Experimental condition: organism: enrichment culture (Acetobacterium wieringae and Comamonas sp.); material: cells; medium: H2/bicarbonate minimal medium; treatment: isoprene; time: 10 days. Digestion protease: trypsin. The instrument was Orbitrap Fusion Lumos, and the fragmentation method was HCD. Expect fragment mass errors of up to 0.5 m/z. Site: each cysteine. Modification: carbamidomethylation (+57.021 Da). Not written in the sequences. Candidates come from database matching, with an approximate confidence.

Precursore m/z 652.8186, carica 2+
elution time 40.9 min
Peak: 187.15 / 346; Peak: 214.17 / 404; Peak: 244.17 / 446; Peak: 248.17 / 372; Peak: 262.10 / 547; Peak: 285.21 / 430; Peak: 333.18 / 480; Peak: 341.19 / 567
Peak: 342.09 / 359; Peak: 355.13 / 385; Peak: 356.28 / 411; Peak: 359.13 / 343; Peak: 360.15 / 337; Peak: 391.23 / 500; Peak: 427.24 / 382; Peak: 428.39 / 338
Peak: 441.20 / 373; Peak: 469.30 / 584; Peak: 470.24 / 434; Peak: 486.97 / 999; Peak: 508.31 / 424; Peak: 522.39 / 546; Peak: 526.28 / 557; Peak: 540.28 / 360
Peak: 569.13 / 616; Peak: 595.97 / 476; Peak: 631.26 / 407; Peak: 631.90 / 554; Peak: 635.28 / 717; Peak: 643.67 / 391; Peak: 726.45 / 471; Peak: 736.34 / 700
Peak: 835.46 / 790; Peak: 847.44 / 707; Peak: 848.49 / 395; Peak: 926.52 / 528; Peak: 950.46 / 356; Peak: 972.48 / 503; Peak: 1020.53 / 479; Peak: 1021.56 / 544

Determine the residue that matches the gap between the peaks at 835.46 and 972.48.
The spacing comes out at 137.02. That corresponds to histidine (H), residue mass 137.06.

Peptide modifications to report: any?
Yes. To be listed: carbamylation on the N-terminus.

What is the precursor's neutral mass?
The value is 1303.623 Da, the product of (m/z − 1.00728) and 2.

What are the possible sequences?
  (+43.01)-AFAHVIDEMTK (prob. 90%)

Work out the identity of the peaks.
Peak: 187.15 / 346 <unassigned>; Peak: 214.17 / 404 <unassigned>; Peak: 244.17 / 446 <b2-H2O>; Peak: 248.17 / 372 <y2>; Peak: 262.10 / 547 <b2>; Peak: 285.21 / 430 <unassigned>; Peak: 333.18 / 480 <b3>; Peak: 341.19 / 567 <unassigned>
Peak: 342.09 / 359 <unassigned>; Peak: 355.13 / 385 <unassigned>; Peak: 356.28 / 411 <unassigned>; Peak: 359.13 / 343 <unassigned>; Peak: 360.15 / 337 <unassigned>; Peak: 391.23 / 500 <unassigned>; Peak: 427.24 / 382 <unassigned>; Peak: 428.39 / 338 <unassigned>
Peak: 441.20 / 373 <unassigned>; Peak: 469.30 / 584 <unassigned>; Peak: 470.24 / 434 <unassigned>; Peak: 486.97 / 999 <y8 2+>; Peak: 508.31 / 424 <y4>; Peak: 522.39 / 546 <y9 2+>; Peak: 526.28 / 557 <unassigned>; Peak: 540.28 / 360 <unassigned>
Peak: 569.13 / 616 <unassigned>; Peak: 595.97 / 476 <y10 2+>; Peak: 631.26 / 407 <unassigned>; Peak: 631.90 / 554 <unassigned>; Peak: 635.28 / 717 <unassigned>; Peak: 643.67 / 391 <precursor-H2O 2+>; Peak: 726.45 / 471 <unassigned>; Peak: 736.34 / 700 <y6>
Peak: 835.46 / 790 <y7>; Peak: 847.44 / 707 <unassigned>; Peak: 848.49 / 395 <unassigned>; Peak: 926.52 / 528 <b8>; Peak: 950.46 / 356 <unassigned>; Peak: 972.48 / 503 <y8>; Peak: 1020.53 / 479 <unassigned>; Peak: 1021.56 / 544 <unassigned>

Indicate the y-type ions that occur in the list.
y2, y4, y6, y7, y8, y9 and y10.

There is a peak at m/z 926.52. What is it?
The m/z 926.52 peak is b8, meaning the first 8 residues (AFAHVIDE), charge 1+.

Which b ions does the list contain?
b2, b3 and b8.

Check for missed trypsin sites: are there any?
None were missed.